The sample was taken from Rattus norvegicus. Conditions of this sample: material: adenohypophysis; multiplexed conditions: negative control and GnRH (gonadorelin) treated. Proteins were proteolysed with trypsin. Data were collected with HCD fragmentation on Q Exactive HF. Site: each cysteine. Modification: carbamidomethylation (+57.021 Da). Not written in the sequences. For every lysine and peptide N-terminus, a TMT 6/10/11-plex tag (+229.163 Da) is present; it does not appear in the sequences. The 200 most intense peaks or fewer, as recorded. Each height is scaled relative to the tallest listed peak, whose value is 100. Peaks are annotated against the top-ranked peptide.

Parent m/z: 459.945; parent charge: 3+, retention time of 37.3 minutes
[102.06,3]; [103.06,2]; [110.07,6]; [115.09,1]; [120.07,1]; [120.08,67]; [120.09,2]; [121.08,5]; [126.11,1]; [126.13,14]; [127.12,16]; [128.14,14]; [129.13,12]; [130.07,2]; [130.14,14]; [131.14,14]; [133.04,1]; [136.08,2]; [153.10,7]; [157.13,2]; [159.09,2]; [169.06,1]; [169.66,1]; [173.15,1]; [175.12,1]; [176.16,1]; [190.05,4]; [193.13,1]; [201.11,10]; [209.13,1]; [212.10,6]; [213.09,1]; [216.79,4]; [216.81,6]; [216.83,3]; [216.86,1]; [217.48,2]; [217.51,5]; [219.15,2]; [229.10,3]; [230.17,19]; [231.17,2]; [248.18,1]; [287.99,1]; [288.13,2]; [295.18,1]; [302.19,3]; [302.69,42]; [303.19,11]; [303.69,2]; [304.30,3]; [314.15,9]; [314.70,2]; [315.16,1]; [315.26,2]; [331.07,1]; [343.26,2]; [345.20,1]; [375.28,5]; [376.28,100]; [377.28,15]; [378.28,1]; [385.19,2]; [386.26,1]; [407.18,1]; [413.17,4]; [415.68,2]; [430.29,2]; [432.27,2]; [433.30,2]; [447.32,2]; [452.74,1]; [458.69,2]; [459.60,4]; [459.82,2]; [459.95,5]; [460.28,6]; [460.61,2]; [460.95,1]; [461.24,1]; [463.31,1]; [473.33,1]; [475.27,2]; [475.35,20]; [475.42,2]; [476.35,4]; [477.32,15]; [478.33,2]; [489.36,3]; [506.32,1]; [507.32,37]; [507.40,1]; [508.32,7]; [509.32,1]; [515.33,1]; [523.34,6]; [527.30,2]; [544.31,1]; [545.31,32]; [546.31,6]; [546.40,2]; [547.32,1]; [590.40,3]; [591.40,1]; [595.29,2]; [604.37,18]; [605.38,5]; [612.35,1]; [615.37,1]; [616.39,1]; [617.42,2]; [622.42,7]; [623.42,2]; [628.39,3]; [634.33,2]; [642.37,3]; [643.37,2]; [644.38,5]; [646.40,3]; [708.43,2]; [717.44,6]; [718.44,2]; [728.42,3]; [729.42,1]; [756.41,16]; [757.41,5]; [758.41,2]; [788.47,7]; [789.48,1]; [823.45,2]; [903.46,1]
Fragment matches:
- 376.28: y1
- 475.35: y2
- 622.42: y3
- 343.26: b1
- 430.29: b2
- 545.31: b3
- 642.37: b4
- 756.41: b5
- 527.30: b3-18
- 315.26: a1
- 728.42: a5
- 459.95: precursor^3
- 212.10: int PN
- 213.09: int DP
- 120.08: F immonium
- 230.17: intact tag
- 126.13: reporter
- 127.12: reporter
- 128.14: reporter
- 129.13: reporter
- 130.14: reporter
- 131.14: reporter
- 121.08: F immonium 13C
- 231.17: intact tag 13C
- 377.28: y1 13C
- 378.28: y1 13C2
- 460.28: precursor^3 13C
- 460.61: precursor^3 13C2
- 460.95: precursor^3 13C3
- 476.35: y2 13C
- 623.42: y3 13C
- 643.37: b4 13C
- 729.42: a5 13C
- 757.41: b5 13C
- 758.41: b5 13C2
Interpretation: ISDPNFVK
Assignment confidence: 0.99
Theoretical neutral mass: 1376.8069 Da
Intensity explained: 55%
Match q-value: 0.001
Protein's organism: Rattus norvegicus
Observed mass: 1376.813 Da
Residues whose order the peaks leave open: none